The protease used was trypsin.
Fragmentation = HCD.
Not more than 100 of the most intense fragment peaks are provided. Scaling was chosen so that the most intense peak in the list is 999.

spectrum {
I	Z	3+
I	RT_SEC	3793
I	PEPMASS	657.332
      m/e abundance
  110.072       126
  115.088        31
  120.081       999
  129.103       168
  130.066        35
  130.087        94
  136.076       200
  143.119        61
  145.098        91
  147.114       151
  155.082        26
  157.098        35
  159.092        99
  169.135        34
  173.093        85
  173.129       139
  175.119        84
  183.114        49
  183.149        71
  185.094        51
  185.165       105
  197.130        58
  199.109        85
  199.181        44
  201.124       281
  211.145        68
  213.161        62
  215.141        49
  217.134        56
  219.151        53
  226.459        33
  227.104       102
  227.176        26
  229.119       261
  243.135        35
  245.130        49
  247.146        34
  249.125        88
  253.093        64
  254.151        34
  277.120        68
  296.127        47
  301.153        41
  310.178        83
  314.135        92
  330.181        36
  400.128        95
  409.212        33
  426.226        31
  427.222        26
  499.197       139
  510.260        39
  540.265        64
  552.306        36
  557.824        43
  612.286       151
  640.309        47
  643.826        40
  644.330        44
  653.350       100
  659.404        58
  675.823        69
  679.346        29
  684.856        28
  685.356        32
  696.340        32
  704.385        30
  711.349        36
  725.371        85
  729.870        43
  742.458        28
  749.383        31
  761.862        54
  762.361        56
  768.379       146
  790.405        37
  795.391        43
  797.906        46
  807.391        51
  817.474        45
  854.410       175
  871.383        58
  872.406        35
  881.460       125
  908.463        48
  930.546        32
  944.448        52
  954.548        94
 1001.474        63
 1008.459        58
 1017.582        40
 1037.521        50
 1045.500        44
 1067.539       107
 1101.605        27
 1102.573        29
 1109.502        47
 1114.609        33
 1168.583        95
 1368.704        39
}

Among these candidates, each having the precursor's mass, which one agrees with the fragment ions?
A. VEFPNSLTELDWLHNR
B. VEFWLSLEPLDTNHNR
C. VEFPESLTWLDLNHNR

VEFPESLTWLDLNHNR, option C. Tally of matched b and y ions: 6 for A, 5 for B and 13 for C.

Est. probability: 0.99
Annotation: 110.072 immonium H; 120.081 immonium F; 159.092 immonium W; 175.119 y(1); 201.124 a(2); 229.119 b(2); 296.127 int(PES-H2O); 314.135 int(PES); 426.226 y(3); 427.222 int(PESL); 540.265 y(4); 653.350 y(5); 684.856 y(11)++; 685.356 y(11)++ iso1; 749.383 y(12)++; 768.379 y(6); 797.906 y(13)++; 881.460 y(7); 1067.539 y(8); 1168.583 y(9); 1368.704 y(11)